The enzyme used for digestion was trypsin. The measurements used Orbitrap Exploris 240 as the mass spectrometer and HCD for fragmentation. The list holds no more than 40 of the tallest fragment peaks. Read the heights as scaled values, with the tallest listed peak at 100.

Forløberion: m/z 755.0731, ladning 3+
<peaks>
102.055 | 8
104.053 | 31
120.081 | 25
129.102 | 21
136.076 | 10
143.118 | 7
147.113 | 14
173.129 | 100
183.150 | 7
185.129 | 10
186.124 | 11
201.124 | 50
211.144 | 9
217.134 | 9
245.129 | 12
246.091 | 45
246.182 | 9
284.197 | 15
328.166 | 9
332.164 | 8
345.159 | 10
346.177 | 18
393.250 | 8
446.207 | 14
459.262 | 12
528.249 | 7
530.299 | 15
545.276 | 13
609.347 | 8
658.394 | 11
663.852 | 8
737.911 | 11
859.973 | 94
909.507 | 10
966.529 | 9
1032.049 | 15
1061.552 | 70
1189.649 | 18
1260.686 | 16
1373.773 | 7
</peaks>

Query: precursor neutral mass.
2262.197 Da, found by subtracting 1.00728 from the m/z and multiplying the difference by 3.

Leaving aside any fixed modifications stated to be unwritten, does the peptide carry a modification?
None.

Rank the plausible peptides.
SLMNVPFTLAKPELEAEFVK (secure)

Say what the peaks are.
E immonium (102.055), M immonium (104.053), F immonium (120.081), y1-H2O (129.102), y1 (147.113), a2 (173.129), int(LA) (185.129), b2 (201.124), int(PF-CO) (217.134), int(PF) (245.129), int(MN) (246.091), y2 (246.182), int(PFT-H2O) (328.166), b3 (332.164), int(MNV) (345.159), int(PFT) (346.177), y3 (393.250), b4 (446.207), int(PFTL) (459.262), b5-NH3 (528.249), int(PFTLA) (530.299), b5 (545.276), int(PFTLAK) (658.394), y13++ (737.911), y15++ (859.973), y16++ (909.507), y17++ (966.529), y18++ (1032.049), y9 (1061.552), y10 (1189.649), y11 (1260.686), y12 (1373.773)

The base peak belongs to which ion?
The peak at m/z 173.129 belongs to a2, i.e. the first 2 residues (SL), charge 1+, minus CO.

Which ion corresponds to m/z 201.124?
The ion b2 gives the peak at m/z 201.124; it corresponds to the first 2 residues (SL), charge 1+.

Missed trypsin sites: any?
Missed cleavages: none.

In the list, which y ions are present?
y1, y2, y3, y9, y10, y11, y12, y13, y15, y16, y17 and y18.